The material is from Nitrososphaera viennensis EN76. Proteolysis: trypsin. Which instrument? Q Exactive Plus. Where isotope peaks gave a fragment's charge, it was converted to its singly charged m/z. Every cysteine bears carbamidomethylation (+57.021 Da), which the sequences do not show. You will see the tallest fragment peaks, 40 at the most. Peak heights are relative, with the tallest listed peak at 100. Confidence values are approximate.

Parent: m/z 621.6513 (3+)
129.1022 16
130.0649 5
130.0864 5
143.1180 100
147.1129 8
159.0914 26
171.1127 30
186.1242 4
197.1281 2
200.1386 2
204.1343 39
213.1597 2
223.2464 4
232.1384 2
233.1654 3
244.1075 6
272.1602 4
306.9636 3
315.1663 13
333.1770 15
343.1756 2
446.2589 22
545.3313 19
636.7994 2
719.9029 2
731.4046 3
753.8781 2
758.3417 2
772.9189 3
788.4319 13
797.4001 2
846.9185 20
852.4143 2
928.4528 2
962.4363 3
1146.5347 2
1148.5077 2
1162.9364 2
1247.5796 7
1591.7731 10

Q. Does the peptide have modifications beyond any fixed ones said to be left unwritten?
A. The answer is no.

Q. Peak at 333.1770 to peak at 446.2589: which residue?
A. With a residue mass of 113.0841, leucine or isoleucine (L/I) matches the gap of 113.0819.

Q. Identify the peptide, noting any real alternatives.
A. GLTSDRPSNFGWVLEGK
How sure: very strong

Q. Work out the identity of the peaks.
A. y1-H2O at 129.1022 | y1-NH3 at 130.0864 | a2 at 143.1180 | y1 at 147.1129 | immonium W at 159.0914 | b2 at 171.1127 | y2-H2O at 186.1242 | y2 at 204.1343 | int VL at 213.1597 | int GW at 244.1075 | b3 at 272.1602 | y3-H2O at 315.1663 | y3 at 333.1770 | int GWV at 343.1756 | y4 at 446.2589 | y5 at 545.3313 | y6 at 731.4046 | y7 at 788.4319 | y15++ at 846.9185 | b9 at 928.4528 | y14 at 1591.7731

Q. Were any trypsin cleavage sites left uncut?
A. None.

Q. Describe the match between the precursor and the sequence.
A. Error -0.1 ppm vs. calculated m/z 621.6514.

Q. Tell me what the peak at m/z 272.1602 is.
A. That peak, m/z 272.1602, is b3: the first 3 residues (GLT), charge 1+.

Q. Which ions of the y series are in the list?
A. y1, y2, y3, y4, y5, y6, y7, y14 and y15.